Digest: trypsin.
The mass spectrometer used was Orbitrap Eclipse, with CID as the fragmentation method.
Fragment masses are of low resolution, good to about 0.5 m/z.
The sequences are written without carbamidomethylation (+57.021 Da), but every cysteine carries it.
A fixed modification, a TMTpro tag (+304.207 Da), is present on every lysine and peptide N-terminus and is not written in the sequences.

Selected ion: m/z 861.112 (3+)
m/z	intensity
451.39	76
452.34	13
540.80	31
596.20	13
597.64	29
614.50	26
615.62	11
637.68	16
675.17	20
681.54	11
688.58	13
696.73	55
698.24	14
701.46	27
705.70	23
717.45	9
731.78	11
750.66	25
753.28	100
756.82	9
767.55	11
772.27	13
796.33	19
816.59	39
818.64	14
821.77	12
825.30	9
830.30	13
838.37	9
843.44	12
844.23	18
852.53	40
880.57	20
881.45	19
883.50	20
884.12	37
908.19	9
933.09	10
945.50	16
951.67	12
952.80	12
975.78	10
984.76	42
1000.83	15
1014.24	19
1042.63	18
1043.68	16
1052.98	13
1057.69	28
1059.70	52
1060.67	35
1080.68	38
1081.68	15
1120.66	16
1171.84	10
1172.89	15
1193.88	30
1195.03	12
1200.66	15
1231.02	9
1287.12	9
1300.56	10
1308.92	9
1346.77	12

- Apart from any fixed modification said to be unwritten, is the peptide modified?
  The answer is no.

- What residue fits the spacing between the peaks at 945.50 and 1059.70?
  They sit 114.20 apart, and that matches asparagine (N) (residue mass 114.04).

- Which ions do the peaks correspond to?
  y1 451.39, y2 614.50, y3 701.46, y4 816.59, y5 945.50, y6 1059.70, y8(2+) 637.68, y13(2+) 908.19, b4 767.55, b5 880.57, b6 951.67, b7 1080.68, b8 1193.88, b8(2+) 597.64, b9 1308.92, b10(2+) 705.70, b13(2+) 883.50, b15(2+) 984.76, y6-NH3 1042.63, b10-H2O(2+) 696.73, b11-H2O(2+) 753.28, y2 13C 615.62, y6 13C 1060.67, b7 13C 1081.68, b8 13C 1195.03

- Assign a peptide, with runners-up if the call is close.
  FDEAIAELDTLNEDSYK
Match confidence: 0.99
Next best: none close

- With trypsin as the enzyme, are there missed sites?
  No.

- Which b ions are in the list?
  b4, b5, b6, b7, b8, b9, b10, b13 and b15.

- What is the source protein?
  14-3-3 protein theta (YWHAQ, P27348), residues 196 to 212.